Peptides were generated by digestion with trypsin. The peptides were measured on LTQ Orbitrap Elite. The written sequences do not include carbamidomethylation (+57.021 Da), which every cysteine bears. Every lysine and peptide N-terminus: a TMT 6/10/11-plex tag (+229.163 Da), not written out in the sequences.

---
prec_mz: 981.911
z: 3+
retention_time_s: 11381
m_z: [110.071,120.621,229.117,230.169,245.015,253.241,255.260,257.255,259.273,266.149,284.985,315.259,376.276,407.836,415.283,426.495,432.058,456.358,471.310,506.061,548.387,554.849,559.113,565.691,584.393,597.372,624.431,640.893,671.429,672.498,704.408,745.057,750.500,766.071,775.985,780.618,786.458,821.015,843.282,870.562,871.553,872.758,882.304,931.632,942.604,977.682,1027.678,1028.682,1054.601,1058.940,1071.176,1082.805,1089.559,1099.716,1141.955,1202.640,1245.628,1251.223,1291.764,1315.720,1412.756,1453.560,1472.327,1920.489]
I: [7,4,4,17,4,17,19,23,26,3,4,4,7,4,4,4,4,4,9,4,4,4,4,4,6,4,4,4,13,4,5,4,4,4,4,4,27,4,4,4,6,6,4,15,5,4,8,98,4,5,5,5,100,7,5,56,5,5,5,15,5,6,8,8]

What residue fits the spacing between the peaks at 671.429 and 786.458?
Between the peaks lies a gap of 115.029, matching aspartate (D), for which the residue mass is 115.027.

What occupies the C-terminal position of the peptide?
K, that is, lysine.

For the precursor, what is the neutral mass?
2942.711 Da, which is the difference m/z − 1.00728 multiplied by 3.

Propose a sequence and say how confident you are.
LQLSDTSDIISTLDLAPPTKK
P(correct): 0.99
Alternatives: none found

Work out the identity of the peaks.
1089.559 b8+, 1028.682 y5+, 1202.640 b9+, 786.458 b5+, 230.169 tag ion, 931.632 y4+, 1315.720 b10+, 671.429 b4+, 471.310 b2+, 1099.716 y6+, 376.276 y1+, 871.553 y12++, 584.393 b3+, 315.259 a1+, 229.117 DI internal, 266.149 APP internal

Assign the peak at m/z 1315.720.
m/z 1315.720 is due to b10+, that is, the first 10 residues (LQLSDTSDII), charge 1+.

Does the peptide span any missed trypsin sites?
Yes, 1; the enzyme did not cut after K20.

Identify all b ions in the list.
b2, b3, b4, b5, b8, b9 and b10.